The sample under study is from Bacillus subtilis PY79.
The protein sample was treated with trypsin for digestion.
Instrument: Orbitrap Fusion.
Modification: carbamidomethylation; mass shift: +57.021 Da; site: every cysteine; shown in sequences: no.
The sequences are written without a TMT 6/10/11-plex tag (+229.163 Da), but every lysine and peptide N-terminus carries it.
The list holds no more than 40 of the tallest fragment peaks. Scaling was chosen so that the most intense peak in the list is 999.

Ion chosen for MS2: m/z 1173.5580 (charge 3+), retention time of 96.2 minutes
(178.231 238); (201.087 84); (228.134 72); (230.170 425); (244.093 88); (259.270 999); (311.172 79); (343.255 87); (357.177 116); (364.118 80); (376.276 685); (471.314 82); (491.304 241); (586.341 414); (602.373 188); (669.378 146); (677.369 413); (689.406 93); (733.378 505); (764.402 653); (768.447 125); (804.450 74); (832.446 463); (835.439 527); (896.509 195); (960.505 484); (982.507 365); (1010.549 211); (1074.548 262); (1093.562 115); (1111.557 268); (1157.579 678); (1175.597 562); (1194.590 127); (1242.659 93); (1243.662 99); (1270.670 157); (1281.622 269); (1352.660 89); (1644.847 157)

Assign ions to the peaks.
[(376.276, "y1"), (491.304, "y2"), (677.369, "y4"), (764.402, "y5"), (835.439, "y6"), (982.507, "y7"), (1111.557, "y8"), (343.255, "b1"), (471.314, "b2"), (586.341, "b3"), (733.378, "b4"), (832.446, "b5"), (960.505, "b6"), (1074.548, "b7"), (1175.597, "b8"), (1644.847, "b12"), (1194.590, "y9-CH4SO"), (1281.622, "y10-CH4SO"), (1352.660, "y11-CH4SO"), (669.378, "b4-CH4SO"), (768.447, "b5-CH4SO"), (896.509, "b6-CH4SO"), (1010.549, "b7-CH4SO"), (1157.579, "b8-H2O"), (1270.670, "b9-H2O"), (804.450, "a5"), (201.087, "int. EA"), (228.134, "int. VQ"), (244.093, "int. QD"), (357.177, "int. IEN"), (364.118, "int. SM[Oxidation]E"), (230.170, "intact tag")]

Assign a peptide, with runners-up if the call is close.
* LQDM[Oxidation]VQNTIENIEEAEASM[Oxidation]EFASGEDK 99%

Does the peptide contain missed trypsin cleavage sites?
No site was missed.